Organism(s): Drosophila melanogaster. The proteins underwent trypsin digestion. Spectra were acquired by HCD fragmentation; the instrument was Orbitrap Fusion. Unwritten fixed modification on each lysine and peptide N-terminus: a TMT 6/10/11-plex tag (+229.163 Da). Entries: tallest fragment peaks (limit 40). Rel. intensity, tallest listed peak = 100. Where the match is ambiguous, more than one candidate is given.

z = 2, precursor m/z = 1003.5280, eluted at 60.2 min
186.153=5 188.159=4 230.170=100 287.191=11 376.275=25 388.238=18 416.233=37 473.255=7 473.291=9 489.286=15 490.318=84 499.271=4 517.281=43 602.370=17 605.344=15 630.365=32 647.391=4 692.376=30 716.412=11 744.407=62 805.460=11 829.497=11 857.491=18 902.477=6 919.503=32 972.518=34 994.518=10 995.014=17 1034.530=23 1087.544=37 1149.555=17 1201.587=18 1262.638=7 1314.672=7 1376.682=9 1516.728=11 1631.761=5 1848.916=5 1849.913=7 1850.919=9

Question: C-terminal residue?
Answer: The residue is lysine (K).

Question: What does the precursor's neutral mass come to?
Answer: In daltons, 2005.041, from (m/z − 1.00728) × 2.

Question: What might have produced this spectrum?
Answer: GETLNIDDNLSDNK (prob. 0.99)

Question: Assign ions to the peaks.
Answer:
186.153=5 [?] 188.159=4 [?] 230.170=100 [tag ion] 287.191=11 [b1] 376.275=25 [y1] 388.238=18 [a2] 416.233=37 [b2] 473.255=7 [?] 473.291=9 [y2-NH3] 489.286=15 [a3] 490.318=84 [y2] 499.271=4 [b3-H2O] 517.281=43 [b3] 602.370=17 [a4] 605.344=15 [y3] 630.365=32 [b4] 647.391=4 [?] 692.376=30 [y4] 716.412=11 [a5] 744.407=62 [b5] 805.460=11 [y5] 829.497=11 [a6] 857.491=18 [b6] 902.477=6 [y6-NH3] 919.503=32 [y6] 972.518=34 [b7] 994.518=10 [precursor-H2O^2] 995.014=17 [precursor-NH3^2] 1034.530=23 [y7] 1087.544=37 [b8] 1149.555=17 [y8] 1201.587=18 [b9] 1262.638=7 [y9] 1314.672=7 [b10] 1376.682=9 [y10] 1516.728=11 [b12] 1631.761=5 [?] 1848.916=5 [?] 1849.913=7 [?] 1850.919=9 [?]

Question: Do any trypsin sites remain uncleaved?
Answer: No.

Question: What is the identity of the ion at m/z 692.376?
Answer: m/z 692.376 is labelled y4, which refers to the last 4 residues (SDNK), charge 1+.